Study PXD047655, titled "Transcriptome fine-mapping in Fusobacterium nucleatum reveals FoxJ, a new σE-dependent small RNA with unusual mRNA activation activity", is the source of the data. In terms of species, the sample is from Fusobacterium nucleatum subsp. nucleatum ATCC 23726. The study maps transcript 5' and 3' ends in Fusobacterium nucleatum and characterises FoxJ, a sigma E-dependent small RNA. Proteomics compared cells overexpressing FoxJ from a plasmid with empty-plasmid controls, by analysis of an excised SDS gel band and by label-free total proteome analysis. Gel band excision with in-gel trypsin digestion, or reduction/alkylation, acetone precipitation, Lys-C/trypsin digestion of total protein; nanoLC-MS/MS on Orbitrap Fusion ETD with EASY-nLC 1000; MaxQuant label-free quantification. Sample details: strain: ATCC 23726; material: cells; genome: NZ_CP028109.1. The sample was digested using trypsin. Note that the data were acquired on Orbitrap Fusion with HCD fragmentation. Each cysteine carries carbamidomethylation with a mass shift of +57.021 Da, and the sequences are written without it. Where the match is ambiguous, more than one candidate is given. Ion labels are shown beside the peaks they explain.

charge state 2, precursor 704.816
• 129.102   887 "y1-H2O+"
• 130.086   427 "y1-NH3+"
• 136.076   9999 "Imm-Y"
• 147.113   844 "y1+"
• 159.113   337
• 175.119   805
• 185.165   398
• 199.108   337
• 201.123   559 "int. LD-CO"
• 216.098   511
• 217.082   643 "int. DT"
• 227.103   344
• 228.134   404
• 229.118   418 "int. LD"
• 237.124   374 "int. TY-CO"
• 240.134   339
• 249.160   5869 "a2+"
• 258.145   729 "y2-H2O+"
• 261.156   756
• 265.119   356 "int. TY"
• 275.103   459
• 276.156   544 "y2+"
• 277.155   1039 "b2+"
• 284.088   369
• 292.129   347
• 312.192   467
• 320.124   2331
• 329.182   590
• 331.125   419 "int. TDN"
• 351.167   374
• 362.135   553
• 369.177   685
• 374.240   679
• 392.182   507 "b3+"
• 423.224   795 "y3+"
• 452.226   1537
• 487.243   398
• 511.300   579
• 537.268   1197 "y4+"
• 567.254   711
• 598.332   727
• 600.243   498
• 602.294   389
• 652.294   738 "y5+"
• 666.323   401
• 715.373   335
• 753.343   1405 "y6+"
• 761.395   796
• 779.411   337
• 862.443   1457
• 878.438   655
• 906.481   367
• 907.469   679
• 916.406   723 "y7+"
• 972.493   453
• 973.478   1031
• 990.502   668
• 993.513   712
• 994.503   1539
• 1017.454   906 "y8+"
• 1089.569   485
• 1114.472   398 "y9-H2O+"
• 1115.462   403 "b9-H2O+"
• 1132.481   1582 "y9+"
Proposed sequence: YLDTYTDNFEK 99%
Modifications: none
Theoretical neutral mass: 1407.6194 Da
Cleavages seen: 9 of 10
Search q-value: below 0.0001
Protein: Uncharacterized protein (HMPREF0397_0343, D5RAV8)
Protein positions: 106-116
Neutral mass: 1407.617 Da
Order taken from the database: Y1-L2
Likely co-fragmented peptide: DGFVQTYSHLGGK, charge 2, m/z 704.85; its peaks: y3+ 261.156, b3+ 320.124, y4+ 374.240, y5+ 511.300, y6+ 598.332, y7+ 761.395, y8+ 862.443, y9+ 990.502, y10+ 1089.569